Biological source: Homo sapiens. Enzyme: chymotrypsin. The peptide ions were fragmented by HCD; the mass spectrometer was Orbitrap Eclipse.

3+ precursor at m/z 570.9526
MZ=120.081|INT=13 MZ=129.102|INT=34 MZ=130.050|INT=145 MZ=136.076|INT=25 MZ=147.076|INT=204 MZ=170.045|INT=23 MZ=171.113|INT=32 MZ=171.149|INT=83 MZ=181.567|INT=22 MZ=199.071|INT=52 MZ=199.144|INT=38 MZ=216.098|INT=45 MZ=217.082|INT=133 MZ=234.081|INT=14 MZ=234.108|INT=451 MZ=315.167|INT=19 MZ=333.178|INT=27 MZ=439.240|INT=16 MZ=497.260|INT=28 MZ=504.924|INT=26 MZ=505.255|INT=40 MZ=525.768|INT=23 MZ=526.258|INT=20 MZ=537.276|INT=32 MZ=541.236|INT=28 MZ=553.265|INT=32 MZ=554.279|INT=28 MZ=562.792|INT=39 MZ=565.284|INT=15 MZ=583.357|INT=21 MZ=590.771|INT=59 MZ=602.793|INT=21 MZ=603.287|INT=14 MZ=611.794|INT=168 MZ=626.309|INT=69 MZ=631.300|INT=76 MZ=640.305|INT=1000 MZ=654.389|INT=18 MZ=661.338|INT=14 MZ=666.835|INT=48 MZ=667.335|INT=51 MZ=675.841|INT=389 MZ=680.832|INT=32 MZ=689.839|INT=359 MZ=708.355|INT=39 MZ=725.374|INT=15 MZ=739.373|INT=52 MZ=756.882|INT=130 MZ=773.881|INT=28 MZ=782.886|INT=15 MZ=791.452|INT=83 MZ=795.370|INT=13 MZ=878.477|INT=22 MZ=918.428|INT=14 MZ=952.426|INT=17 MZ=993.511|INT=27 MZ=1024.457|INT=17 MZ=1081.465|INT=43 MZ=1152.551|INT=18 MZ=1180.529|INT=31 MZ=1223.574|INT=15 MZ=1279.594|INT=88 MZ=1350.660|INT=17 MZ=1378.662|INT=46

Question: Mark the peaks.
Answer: y1 +Q (147.076); y2 +S (234.108); y3 +V (333.178); b2 +VV (199.144); b5 +EVR (583.357); b6 +A (654.389); b7 +H (791.452); b8 +S (878.477); b9 +D (993.511); b9++ (497.260); b10++ +G (525.768); b11++ +G (554.279); b12++ +D (611.794); b13 +G (1279.594); b13++ (640.305); b14 +V (1378.662); b14++ (689.839); b15++ +V (739.373); b16++ +S (782.886); y1-NH3 (130.050); y2-H2O (216.098); y2-NH3 (217.082); y3-H2O (315.167); b12-H2O++ (602.793); b12-NH3++ (603.287); b13-H2O++ (631.300); b14-H2O++ (680.832); b16-H2O++ (773.881); a2 (171.149)

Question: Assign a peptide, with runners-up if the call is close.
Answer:
- VVEVRAHSDGGDGVVSQ - 0.99

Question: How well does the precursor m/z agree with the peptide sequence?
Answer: By calculation the m/z is 570.9517, which means an error of +1.6 ppm.

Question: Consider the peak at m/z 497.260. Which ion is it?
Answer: The ion observed at m/z 497.260 is b9++. It represents the first 9 residues (VVEVRAHSD), charge 2+.